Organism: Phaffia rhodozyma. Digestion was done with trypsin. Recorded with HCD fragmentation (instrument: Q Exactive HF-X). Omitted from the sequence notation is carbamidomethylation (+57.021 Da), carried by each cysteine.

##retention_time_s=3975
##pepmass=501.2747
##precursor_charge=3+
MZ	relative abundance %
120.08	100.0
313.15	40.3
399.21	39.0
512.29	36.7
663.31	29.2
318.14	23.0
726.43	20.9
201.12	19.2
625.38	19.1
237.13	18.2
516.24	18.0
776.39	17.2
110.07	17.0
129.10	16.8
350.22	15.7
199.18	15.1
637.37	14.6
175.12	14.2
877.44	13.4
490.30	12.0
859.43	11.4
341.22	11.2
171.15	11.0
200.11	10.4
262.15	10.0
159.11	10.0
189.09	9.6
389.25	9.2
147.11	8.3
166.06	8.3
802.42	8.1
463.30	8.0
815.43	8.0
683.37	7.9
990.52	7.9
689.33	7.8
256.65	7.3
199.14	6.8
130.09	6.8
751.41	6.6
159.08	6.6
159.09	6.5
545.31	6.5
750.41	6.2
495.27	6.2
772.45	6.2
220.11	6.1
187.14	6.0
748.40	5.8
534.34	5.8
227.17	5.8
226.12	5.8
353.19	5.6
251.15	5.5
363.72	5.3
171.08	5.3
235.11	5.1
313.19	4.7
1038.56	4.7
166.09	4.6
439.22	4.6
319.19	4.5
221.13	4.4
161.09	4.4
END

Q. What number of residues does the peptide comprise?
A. Number of residues: 12.

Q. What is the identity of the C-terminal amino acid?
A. Arginine (R).

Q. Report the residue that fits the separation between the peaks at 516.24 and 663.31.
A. The step is 147.07; phenylalanine (F) has residue mass 147.07 and matches it.

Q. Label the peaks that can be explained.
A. 110.07 [imm. H]; 120.08 [imm. F]; 175.12 [y1]; 199.18 [int. LI-CO]; 200.11 [y3 2+]; 227.17 [int. LI]; 251.15 [int. IH]; 256.65 [y4 2+]; 262.15 [y2]; 313.19 [y5 2+]; 363.72 [y6 2+]; 399.21 [y3]; 439.22 [b7 2+]; 495.27 [precursor-H2O 3+]; 512.29 [y4]; 516.24 [b4]; 625.38 [y5]; 663.31 [b5]; 726.43 [y6]; 748.40 [a6]; 751.41 [precursor 2+]; 776.39 [b6]; 859.43 [b7-H2O]; 877.44 [b7]; 990.52 [b8]

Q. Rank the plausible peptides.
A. TREEFLTLIHSR
Assignment confidence: 99%
Likely co-fragmented peptide: VHLIATDIFTNKK (3+), giving 147.11 [y1]; 237.13 [b2]; 350.22 [b3]; 389.25 [y3]; 463.30 [b4]; 490.30 [y4]; 534.34 [b5]; 637.37 [y5]; 750.41 [b7]